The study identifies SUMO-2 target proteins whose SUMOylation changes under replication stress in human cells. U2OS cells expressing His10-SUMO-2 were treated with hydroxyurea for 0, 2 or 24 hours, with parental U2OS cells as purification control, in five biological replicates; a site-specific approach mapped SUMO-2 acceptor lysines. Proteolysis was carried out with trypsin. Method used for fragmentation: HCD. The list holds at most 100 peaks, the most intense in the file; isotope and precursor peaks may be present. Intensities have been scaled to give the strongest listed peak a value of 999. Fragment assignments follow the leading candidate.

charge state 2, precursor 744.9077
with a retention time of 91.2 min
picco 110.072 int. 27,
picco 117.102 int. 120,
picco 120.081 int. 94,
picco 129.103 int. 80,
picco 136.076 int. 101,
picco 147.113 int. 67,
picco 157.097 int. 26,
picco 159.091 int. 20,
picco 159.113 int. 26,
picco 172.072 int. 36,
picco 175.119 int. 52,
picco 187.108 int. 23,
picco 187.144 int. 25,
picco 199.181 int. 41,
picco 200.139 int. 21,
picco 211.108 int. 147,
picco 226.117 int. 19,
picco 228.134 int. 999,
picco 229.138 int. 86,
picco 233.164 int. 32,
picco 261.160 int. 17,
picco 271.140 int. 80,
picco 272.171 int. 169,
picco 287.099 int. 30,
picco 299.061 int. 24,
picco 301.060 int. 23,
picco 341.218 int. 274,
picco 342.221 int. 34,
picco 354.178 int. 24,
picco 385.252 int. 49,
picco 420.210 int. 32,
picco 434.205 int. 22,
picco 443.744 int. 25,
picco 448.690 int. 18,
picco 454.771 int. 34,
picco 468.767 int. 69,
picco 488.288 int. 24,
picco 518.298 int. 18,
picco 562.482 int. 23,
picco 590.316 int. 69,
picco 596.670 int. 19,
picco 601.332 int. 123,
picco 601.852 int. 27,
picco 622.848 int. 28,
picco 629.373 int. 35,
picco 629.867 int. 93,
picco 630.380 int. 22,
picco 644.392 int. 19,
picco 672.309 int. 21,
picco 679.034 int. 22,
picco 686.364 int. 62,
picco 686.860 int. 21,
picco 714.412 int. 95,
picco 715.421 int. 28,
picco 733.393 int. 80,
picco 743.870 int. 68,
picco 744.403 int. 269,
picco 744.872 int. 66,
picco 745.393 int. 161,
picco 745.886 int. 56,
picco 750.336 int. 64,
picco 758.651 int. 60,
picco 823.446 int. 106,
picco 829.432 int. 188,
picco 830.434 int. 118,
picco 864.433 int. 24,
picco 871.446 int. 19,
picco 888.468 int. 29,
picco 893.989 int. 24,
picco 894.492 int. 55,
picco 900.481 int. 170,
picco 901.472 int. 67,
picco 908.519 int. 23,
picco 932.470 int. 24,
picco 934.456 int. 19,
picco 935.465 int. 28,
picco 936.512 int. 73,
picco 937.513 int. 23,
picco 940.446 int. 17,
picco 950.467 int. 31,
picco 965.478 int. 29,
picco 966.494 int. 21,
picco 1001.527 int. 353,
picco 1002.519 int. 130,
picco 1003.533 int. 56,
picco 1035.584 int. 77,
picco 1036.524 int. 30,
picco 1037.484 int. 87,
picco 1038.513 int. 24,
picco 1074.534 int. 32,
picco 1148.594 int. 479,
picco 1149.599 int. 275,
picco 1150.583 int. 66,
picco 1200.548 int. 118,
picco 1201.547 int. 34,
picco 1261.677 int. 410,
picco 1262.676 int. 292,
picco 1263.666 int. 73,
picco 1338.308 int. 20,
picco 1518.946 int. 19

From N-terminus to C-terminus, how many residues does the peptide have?
Residue count: 13.

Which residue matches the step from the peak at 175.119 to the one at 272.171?
The gap equals 97.052 and corresponds to proline (P), which has a residue mass of 97.053.

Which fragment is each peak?
120.081 imm(F) | 175.119 y1 | 200.139 a2 | 211.108 b2-NH3 | 228.134 b2 | 229.138 b2 isotope | 233.164 int IF-CO | 261.160 int IF | 272.171 y2 | 341.218 b3 | 342.221 b3 isotope | 385.252 y3 | 488.288 b4 | 601.332 y5 | 686.364 y12-H2O 2+ | 686.860 y12-H2O 2+ isotope | 714.412 y6 | 715.421 y6 isotope | 829.432 y7 | 830.434 y7 isotope | 871.446 b8-NH3 | 900.481 y8 | 1001.527 y9 | 1148.594 y10 | 1149.599 y10 isotope | 1261.677 y11 | 1262.676 y11 isotope

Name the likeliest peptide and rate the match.
VQIFTADLSEIPR, 0.99

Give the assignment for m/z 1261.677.
m/z 1261.677: y11, the last 11 residues (IFTADLSEIPR), charge 1+.

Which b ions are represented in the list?
b2, b3 and b4.

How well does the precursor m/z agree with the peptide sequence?
m/z calculated: 744.9065. Resulting error: +1.6 ppm.

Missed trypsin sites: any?
Zero.